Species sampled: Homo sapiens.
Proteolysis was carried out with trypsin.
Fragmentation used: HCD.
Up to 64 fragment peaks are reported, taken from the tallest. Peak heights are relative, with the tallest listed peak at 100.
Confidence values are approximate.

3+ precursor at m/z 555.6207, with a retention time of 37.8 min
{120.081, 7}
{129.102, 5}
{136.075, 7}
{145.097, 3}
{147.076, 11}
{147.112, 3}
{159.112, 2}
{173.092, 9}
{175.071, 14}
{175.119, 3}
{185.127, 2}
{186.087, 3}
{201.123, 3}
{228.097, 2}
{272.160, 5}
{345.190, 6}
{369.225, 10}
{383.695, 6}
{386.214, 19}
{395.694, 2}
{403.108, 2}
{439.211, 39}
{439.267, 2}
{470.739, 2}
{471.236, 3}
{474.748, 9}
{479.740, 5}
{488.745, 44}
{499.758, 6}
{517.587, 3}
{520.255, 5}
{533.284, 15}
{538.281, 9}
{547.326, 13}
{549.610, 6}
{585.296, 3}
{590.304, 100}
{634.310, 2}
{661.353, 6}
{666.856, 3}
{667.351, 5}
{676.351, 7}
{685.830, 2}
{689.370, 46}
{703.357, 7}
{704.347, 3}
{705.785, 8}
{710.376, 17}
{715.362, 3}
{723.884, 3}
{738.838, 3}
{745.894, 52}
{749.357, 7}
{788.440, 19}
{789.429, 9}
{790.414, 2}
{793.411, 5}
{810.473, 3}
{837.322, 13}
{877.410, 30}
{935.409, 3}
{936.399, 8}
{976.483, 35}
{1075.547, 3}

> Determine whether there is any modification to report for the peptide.
None to report.

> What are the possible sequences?
SSASRPYQVVGFPNR (confident, 99%)

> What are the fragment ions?
590.304: y5+
745.894: y13++
689.370: y6+
488.745: b9++
439.211: b8++
976.483: b9+
877.410: b8+
386.214: y3+
788.440: y7+
710.376: y12++
533.284: y4+
175.071: b2+
147.076: a2+
538.281: b10++
749.357: b7+
120.081: F immonium
136.075: Y immonium
345.190: y6++
479.740: b9-H2O++
175.119: y1+
666.856: y11++
1075.547: b10+
228.097: b3-H2O+